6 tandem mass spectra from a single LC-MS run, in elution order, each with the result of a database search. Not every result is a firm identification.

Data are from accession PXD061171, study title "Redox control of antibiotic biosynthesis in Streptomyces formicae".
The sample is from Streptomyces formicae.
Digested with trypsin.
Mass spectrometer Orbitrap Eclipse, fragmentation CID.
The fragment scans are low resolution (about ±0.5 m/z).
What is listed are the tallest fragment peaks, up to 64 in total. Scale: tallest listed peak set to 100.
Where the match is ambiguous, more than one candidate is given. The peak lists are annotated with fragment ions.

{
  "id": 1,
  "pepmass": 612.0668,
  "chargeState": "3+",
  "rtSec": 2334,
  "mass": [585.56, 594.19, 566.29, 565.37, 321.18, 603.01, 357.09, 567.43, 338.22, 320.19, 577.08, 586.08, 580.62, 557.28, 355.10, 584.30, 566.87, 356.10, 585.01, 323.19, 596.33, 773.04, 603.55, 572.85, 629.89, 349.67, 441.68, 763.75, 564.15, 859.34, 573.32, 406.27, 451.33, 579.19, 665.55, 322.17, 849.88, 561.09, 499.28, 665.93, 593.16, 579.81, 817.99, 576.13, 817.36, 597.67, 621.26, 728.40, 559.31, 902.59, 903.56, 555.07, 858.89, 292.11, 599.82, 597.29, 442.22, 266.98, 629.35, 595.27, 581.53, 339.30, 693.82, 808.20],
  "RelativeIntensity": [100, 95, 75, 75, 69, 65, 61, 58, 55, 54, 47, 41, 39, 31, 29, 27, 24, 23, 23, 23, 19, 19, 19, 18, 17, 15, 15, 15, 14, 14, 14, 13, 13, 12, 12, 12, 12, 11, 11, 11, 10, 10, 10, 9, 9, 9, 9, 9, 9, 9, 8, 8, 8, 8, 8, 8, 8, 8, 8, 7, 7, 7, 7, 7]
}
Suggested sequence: unidentified

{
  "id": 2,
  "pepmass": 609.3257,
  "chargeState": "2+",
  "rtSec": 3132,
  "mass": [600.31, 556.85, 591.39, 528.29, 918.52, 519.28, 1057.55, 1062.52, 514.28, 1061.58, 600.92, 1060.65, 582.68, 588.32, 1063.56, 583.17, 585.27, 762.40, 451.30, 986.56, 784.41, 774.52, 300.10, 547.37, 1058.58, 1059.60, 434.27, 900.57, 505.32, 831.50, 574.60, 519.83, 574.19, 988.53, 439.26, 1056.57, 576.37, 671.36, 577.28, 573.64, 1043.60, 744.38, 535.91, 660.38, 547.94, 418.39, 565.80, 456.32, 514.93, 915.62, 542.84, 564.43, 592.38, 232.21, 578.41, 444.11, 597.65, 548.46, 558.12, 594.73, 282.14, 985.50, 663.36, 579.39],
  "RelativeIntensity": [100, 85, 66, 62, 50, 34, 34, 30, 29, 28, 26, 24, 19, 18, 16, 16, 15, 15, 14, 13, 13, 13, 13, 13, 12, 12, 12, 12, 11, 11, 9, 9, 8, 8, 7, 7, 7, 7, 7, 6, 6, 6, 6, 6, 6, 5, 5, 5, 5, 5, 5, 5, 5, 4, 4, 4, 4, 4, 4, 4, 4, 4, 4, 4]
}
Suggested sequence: unknown

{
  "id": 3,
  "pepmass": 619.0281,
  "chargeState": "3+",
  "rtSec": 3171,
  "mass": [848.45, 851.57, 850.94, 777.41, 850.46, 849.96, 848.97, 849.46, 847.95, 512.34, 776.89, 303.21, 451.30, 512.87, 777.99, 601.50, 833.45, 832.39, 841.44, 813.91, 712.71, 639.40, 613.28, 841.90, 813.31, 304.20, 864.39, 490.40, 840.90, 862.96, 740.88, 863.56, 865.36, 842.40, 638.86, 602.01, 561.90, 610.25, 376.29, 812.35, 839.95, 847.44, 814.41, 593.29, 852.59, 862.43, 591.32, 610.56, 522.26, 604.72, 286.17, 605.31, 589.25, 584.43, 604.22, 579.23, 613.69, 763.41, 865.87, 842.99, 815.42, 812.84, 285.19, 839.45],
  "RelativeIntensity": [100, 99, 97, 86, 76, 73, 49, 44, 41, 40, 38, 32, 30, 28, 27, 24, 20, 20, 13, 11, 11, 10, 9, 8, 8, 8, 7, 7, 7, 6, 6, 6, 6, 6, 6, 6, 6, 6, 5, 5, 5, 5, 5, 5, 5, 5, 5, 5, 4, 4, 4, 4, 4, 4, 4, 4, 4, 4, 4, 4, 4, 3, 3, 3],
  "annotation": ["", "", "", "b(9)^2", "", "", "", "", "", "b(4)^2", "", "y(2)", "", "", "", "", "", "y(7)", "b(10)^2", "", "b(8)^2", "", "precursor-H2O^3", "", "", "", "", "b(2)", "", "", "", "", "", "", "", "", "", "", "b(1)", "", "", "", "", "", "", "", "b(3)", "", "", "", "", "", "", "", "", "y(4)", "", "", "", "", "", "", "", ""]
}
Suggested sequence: (+304.21)-ANTK(+304.21)PGVFEQR (0.90)
Matched intensity: 19% | Bond coverage: 8 of 10

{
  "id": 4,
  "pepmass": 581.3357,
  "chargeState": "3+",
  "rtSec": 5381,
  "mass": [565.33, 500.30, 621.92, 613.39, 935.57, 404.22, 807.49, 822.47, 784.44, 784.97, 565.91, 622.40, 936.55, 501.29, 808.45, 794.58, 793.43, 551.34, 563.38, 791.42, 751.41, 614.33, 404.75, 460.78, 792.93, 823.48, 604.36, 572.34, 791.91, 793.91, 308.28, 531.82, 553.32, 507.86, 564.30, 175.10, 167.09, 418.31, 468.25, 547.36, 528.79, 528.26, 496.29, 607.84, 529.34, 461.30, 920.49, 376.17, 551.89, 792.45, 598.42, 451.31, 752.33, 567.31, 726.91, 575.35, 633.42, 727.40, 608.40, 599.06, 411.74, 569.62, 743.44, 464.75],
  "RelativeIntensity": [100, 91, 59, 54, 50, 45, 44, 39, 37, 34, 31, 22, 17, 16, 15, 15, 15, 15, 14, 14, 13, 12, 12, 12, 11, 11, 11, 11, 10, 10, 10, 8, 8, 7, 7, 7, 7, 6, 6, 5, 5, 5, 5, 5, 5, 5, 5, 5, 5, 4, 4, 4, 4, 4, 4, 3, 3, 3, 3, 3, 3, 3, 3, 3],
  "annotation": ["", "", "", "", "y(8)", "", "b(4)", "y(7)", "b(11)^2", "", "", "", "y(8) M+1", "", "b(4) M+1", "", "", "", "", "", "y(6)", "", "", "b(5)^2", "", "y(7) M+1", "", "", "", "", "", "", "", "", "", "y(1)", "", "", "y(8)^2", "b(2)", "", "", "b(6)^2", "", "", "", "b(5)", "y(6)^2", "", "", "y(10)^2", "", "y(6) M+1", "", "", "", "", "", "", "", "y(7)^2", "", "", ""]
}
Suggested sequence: (+304.21)-ELLM(+15.99)LALYRSGR (0.50)

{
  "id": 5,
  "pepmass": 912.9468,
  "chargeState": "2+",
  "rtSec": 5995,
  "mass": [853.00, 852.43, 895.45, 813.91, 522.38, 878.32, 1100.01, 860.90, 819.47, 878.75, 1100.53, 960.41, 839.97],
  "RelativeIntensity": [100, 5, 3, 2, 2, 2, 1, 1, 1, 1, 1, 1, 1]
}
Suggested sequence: unknown

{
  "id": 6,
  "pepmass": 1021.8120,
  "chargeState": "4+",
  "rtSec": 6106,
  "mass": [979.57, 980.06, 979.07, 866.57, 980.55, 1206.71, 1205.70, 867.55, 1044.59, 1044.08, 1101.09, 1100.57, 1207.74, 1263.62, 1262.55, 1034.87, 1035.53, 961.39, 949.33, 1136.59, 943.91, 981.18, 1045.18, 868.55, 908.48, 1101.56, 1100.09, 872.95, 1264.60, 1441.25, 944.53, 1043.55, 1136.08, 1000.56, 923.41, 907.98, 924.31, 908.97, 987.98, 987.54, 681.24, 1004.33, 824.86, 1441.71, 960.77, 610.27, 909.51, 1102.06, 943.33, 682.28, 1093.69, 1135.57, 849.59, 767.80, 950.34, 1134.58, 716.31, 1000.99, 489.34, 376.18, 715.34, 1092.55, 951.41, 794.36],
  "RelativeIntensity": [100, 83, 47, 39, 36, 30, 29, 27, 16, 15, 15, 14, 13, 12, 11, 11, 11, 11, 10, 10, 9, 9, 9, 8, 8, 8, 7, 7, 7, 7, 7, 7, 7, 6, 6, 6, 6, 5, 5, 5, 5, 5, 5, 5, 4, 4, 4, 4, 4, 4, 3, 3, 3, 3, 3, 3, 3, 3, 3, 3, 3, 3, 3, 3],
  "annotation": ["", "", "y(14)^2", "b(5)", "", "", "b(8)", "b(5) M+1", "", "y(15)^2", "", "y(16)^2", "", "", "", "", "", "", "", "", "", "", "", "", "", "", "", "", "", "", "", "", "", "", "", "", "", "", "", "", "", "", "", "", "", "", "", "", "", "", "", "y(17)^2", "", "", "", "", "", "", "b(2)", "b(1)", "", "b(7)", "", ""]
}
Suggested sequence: (+304.21)-AIYTLPELPYDYAALEPVINPQIIELHHDK(+304.21) (0.90)
Matched intensity: 24% | Bond coverage: 9 of 29